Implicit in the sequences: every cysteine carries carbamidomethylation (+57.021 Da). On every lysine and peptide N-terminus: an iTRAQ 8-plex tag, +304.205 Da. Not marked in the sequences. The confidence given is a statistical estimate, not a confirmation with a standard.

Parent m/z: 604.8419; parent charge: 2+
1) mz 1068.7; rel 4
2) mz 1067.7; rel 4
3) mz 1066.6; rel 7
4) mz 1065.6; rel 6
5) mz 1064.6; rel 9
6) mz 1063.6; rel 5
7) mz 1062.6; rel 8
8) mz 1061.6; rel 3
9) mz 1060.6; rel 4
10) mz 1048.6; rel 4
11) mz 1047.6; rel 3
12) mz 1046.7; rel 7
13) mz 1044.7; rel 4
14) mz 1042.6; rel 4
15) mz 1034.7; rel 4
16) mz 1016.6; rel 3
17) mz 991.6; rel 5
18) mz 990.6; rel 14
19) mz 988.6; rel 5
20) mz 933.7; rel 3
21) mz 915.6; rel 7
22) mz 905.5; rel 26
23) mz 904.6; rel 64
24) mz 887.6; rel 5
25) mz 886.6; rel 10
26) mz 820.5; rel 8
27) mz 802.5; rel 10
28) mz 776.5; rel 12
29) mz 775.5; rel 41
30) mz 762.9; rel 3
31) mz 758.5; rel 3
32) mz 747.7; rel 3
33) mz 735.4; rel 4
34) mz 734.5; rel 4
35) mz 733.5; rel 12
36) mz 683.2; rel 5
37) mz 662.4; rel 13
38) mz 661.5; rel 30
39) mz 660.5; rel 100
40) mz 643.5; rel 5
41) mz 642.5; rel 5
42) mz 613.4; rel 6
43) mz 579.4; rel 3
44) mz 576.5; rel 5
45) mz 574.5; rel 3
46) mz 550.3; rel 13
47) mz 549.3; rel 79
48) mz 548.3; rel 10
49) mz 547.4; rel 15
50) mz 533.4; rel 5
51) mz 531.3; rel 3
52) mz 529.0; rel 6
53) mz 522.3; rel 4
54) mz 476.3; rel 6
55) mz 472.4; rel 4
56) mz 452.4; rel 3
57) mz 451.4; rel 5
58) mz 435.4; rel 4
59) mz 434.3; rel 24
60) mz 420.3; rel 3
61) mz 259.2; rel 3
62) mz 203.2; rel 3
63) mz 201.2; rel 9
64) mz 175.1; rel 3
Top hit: EDIASLTR
Conf.: confident
Competing matches: -
Modifications: only the fixed ones
Chemical formula: C44[13C]7H89N14[15N]O18
Theoretical neutral mass: 1207.6715 Da
Matched intensity: 59%
Backbone bonds with an ion: 7 of 7
Order not fixed by the main ion series: none
Fragment matches: y1+ (175.1); y2-NH3+ (259.2); b1+ (434.3); b1+ iso1 (435.4); y4+ (476.3); b2-H2O+ (531.3); y5+ (547.4); b2+ (549.3); b2+ iso1 (550.3); y6-H2O+ (642.5); y6-NH3+ (643.5); y6+ (660.5); y6+ iso1 (661.5); b3+ (662.4); b4+ (733.5); b4+ iso1 (734.5); y7-NH3+ (758.5); y7+ (775.5); y7+ iso1 (776.5); b5-H2O+ (802.5); b5+ (820.5); b6-H2O+ (915.6); b6+ (933.7); b7-H2O+ (1016.6); b7+ (1034.7)

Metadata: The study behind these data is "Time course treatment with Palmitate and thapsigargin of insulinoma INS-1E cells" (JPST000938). The specimen is from Rattus rattus. The digesting enzyme was trypsin. Measured on LTQ Orbitrap Velos (CID). Expect fragment mass errors of up to 0.5 m/z.